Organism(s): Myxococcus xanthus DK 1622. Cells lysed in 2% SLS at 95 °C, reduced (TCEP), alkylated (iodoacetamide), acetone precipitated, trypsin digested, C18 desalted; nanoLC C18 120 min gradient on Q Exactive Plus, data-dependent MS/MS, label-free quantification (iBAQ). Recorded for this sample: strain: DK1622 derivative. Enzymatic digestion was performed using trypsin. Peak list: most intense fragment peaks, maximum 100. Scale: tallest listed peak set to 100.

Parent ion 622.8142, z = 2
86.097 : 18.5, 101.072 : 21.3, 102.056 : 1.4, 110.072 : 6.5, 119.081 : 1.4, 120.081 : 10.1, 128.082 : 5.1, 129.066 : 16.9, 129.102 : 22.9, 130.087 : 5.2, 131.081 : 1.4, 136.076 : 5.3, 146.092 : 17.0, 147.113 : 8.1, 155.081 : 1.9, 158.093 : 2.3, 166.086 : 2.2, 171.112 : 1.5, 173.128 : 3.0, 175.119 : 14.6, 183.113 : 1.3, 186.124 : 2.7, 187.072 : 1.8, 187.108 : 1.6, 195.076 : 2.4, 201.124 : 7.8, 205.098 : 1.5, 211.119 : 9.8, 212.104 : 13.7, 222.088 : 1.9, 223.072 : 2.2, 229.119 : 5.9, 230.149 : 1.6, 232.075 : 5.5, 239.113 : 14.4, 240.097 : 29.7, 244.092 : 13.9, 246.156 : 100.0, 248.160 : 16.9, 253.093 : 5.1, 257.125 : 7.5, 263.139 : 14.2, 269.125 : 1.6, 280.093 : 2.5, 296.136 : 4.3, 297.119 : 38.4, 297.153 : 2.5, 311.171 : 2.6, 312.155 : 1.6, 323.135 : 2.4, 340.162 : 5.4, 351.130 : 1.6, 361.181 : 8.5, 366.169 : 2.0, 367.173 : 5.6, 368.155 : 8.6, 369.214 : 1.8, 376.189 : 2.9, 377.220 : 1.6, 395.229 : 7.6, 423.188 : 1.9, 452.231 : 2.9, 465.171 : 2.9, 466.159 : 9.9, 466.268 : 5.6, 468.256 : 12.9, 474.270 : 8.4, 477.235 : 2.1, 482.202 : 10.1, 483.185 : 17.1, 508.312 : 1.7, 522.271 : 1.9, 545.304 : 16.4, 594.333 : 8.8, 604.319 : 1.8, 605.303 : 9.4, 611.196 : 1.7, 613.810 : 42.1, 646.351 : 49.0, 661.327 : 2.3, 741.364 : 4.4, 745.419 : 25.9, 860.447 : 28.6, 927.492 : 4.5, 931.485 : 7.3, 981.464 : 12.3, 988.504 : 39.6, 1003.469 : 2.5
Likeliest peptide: QQGADVTALDAR
Chance of being right: 99%
Modified residues: none; Monoisotopic mass: 1243.6157 Da; Mass error: -1.5 ppm; Cleavages seen: 10 of 11; Taxon: Myxococcus xanthus; Precursor neutral mass: 1243.614 Da; Residues whose order the peaks leave open: none
Marked peaks:
246.16,y2
646.35,y6
613.81,precursor-18^2
988.50,y10
297.12,b3-17
240.10,b2-17
860.45,y8
745.42,y7
101.07,a1
86.10,immonium L/I
483.19,b5-17
129.07,int. GA
545.30,y5
175.12,y1
239.11,b2-18
244.09,int. GAD
981.46,b10-18
482.20,b5-18
368.16,b4-17
361.18,y3
474.27,y4
201.12,int. VT
257.13,b2
931.49,y9
229.12,int. LD
367.17,b4-18
296.14,b3-18
173.13,int. VT-28
158.09,y1-17
187.07,int. AD
183.11,int. VT-18